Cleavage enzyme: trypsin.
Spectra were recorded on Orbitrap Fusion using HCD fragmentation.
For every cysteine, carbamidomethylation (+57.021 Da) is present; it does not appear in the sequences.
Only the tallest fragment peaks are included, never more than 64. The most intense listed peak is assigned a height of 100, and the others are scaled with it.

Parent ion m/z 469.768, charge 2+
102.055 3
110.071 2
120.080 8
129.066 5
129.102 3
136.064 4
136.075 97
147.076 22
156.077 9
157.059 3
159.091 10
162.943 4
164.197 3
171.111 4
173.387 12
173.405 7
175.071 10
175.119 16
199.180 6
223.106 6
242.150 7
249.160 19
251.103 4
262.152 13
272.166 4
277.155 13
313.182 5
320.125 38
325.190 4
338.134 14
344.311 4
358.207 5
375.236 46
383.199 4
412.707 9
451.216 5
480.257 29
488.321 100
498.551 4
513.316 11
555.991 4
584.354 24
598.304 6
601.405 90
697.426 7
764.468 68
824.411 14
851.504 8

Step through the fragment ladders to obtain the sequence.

Neutral precursor mass: 937.521 Da, from m/z 469.768 at charge 2+.

y-ion ladder, read starting at the C-terminus, from H2O plus a proton (19.018):
y1 175.119: +156.101 = R
y2 262.152: +87.033 = S
y3 375.236: +113.084 = L/I
y4 488.321: +113.085 = L/I
y5 601.405: +113.084 = L/I
y6 764.468: +163.063 = Y
y7 851.504: +87.036 = S
Subtract the last y ion from the whole peptide (MH+): 87.02 = S

The b series goes from the N-terminus, and its starting value is a proton (1.007):
b2 175.071: +174.064 = perhaps S + S
b3 338.134: +163.063 = Y
b4 451.216: +113.082 = L/I

The match is SSYLILSR (calculated mass 937.523 Da). Caveat: nothing in these steps tells L from I.

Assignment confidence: 0.99
Annotation:
175.119 → y1
262.152 → y2
375.236 → y3
488.321 → y4
601.405 → y5
764.468 → y6
851.504 → y7
175.071 → b2
338.134 → b3
451.216 → b4
358.207 → y3-NH3
157.059 → b2-H2O
320.125 → b3-H2O
147.076 → a2
223.106 → internal SY-CO
249.160 → internal YL-CO
251.103 → internal SY
277.155 → internal YL
136.075 → imm(Y)